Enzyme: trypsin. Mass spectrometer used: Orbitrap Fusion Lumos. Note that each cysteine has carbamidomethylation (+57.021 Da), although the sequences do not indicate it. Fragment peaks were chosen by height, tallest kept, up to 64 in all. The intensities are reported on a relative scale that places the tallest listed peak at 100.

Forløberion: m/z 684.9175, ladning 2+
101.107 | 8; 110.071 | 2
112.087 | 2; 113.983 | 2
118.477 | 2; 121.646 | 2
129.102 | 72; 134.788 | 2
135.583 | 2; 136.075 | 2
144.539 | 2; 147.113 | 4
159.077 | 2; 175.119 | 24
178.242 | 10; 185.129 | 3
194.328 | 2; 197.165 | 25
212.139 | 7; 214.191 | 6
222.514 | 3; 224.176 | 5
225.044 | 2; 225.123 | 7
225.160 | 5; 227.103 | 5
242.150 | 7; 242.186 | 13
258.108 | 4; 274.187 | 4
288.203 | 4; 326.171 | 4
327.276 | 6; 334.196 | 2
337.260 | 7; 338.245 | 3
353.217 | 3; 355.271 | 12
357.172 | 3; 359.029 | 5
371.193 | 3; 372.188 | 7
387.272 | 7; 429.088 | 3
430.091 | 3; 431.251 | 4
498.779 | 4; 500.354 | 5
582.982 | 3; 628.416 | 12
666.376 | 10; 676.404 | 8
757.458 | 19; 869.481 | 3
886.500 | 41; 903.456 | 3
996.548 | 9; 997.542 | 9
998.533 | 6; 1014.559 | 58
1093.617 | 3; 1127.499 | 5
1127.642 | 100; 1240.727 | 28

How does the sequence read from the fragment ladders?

With m/z 684.9175 and charge 2+, the precursor has a neutral mass of 1367.820 Da.

Stepping through the y ions from the C-terminus, beginning from water plus a proton (19.018):
y1 175.119: +156.101 = R
y2 274.187: +99.068 = V
y3 387.272: +113.085 = L/I
y4 500.354: +113.082 = L/I
y5 628.416: +128.062 = Q
y6 757.458: +129.042 = E
y7 886.500: +129.042 = E
y8 1014.559: +128.059 = Q
y9 1127.642: +113.083 = L/I
y10 1240.727: +113.085 = L/I
What is left from the last y ion to MH+: 128.10 = K

b series, reading in from the N-terminus, initial value a proton (1.007):
b2 242.186: +241.179 = a gap that fits K + L/I (order open)
b3 355.271: +113.085 = L/I
b? 869.481: +514.210 = an unassigned stretch

The matched peptide reads KIIQEEQILVR and has a calculated mass of 1367.814 Da. These steps cannot tell L from I.

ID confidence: 0.90
Ion assignments: 1127.642 is y9, 1014.559 is y8, 886.500 is y7, 1240.727 is y10, 175.119 is y1, 757.458 is y6, 242.186 is b2, 628.416 is y5, 355.271 is b3, 996.548 is y8-H2O, 676.404 is parent-NH3 2+, 101.107 is a1, 242.150 is IQ internal, 337.260 is b3-H2O, 387.272 is y3, 327.276 is a3, 214.191 is a2, 500.354 is y4, 225.160 is b2-NH3, 224.176 is b2-H2O, 498.779 is y8-H2O 2+, 274.187 is y2, 258.108 is QE internal, 371.193 is IQE internal, 338.245 is b3-NH3, 869.481 is b7, 112.087 is immonium R-NH3